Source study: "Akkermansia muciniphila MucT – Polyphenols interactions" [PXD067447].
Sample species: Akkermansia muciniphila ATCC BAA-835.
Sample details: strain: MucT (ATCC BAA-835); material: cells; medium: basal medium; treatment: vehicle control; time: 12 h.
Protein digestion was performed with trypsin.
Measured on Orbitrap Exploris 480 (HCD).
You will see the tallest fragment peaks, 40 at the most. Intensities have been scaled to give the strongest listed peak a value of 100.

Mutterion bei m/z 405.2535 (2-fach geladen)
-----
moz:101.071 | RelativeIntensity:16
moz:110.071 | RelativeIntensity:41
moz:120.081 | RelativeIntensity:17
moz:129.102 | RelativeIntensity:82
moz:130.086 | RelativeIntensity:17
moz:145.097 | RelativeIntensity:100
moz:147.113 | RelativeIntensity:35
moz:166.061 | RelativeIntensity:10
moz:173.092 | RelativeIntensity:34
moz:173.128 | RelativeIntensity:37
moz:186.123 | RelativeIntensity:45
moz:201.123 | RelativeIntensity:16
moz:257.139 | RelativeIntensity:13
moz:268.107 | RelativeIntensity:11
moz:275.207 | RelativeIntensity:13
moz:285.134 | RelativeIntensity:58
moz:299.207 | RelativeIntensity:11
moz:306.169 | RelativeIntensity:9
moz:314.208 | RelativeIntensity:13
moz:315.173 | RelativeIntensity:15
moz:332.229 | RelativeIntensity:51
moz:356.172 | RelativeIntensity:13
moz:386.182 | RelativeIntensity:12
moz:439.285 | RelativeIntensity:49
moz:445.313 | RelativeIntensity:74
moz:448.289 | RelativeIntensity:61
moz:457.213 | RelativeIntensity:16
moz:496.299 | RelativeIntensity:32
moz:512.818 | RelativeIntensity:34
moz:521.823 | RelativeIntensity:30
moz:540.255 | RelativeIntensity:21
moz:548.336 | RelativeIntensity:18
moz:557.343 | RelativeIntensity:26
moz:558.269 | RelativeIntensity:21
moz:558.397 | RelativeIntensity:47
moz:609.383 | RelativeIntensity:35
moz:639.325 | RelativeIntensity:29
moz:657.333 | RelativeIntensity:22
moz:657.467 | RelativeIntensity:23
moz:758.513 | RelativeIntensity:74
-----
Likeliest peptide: SLIAHIR
Probability correct: 0.80
Could also be: anything else (confidence 0.20)
Fragment assignments:
immonium H 110.071
a2+ 173.128
b2+ 201.123
b3+ 314.208
y4+ 496.299
y5+ 609.383
Looks chimeric with: TAFHTVILGKK [z=3] - y1+ 147.113, b2+ 173.092, y2+ 275.207, y3+ 332.229, y4+ 445.313, b5+ 558.269, y5+ 558.397, b6+ 657.333, y6+ 657.467, y7+ 758.513